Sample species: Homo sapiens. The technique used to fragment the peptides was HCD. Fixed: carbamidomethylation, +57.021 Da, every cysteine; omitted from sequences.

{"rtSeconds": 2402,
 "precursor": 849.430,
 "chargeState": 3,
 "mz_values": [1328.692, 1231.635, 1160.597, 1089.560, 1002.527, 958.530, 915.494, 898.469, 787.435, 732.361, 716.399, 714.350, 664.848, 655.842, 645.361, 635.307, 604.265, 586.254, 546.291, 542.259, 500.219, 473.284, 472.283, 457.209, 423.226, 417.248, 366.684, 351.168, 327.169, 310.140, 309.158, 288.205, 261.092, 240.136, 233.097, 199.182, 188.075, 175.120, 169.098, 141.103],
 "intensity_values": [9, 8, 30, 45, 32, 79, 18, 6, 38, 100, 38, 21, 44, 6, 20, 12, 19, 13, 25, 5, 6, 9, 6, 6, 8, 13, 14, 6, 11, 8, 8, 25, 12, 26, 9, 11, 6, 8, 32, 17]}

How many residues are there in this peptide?
It contains 24 residues.

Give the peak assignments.
y1 +R = 175.120 | y2 +L = 288.205 | y3 +E = 417.248 | y4 +E = 546.291 | y5 +V = 645.361 | y6 +A = 716.399 | y7 +A = 787.435 | y8 +Q = 915.494 | y9 +S = 1002.527 | y10 +S = 1089.560 | y11 +A = 1160.597 | y12 +A = 1231.635 | y13 +P = 1328.692 | y13^2 = 664.848 | y8-NH3 = 898.469 | y13-H2O^2 = 655.842 | internal PA-CO = 141.103 | internal PA = 169.098 | internal ME-CO = 233.097 | internal PAA = 240.136 | internal ME = 261.092 | internal PAAS = 327.169 | internal PAASSQ = 542.259

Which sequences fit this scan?
LFGTEGKPKMEPAASSQAAVEELR (confidence 90%)

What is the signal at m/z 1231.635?
The peak at m/z 1231.635 comes from y12, that is, the last 12 residues (AASSQAAVEELR), charge 1+.

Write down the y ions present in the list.
y1, y2, y3, y4, y5, y6, y7, y8, y9, y10, y11, y12 and y13.